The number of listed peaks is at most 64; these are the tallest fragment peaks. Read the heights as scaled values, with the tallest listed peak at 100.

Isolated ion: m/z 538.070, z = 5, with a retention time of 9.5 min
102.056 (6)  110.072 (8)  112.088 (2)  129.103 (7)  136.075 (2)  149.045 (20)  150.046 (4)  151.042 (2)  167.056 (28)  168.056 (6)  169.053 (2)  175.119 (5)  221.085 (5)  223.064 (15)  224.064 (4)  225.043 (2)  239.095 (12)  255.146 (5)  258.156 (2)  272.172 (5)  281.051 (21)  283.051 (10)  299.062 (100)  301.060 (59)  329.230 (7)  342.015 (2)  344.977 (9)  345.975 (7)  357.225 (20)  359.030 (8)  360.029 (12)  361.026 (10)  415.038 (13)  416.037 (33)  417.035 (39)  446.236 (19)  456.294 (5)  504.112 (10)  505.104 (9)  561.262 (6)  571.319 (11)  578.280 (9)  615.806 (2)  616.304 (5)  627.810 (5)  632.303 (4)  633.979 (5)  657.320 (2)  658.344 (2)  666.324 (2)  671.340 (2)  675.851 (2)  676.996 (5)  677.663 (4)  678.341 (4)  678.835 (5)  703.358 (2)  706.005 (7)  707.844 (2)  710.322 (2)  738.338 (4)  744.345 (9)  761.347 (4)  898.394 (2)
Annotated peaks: 175.119 y1, 272.172 y2, 446.236 y4, 561.262 y5, 632.303 y6, 761.347 y7, 898.394 y8, 578.280 y10^2+, 627.810 y11^2+, 678.341 y12^2+, 633.979 y17^3+, 676.996 y18^3+, 706.005 y19^3+, 744.345 y20^3+, 258.156 b2, 357.225 b3, 456.294 b4, 571.319 b5, 658.344 b6, 615.806 b11^2+, 666.324 b12^2+, 255.146 y2-17, 657.320 b12-18^2+, 707.844 b13-18^2+, 329.230 a3, 102.056 imm(E), 110.072 imm(H), 112.088 imm(R-17)
Best match: RTVVDSEGRTETTVTRHEADSSPR
ID confidence: high, 99%
PTMs: none; Monoisotopic mass: 2685.3066 Da; Share of listed intensity explained: 26%; Bonds covered: 17 of 23; From protein: HCLS1-associated protein X-1 (HAX1, O00165); Position in protein: 227-250; Protein's organism: Homo sapiens; Measured neutral mass: 2685.314 Da

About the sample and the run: organism=Homo sapiens. Sample details: material: peripheral blood mononuclear cells; treatment: untreated control; extract: cytoplasmic proteins; method: LC-MS/MS, Q Exactive. The proteins had been digested by trypsin. Spectra were acquired by HCD fragmentation.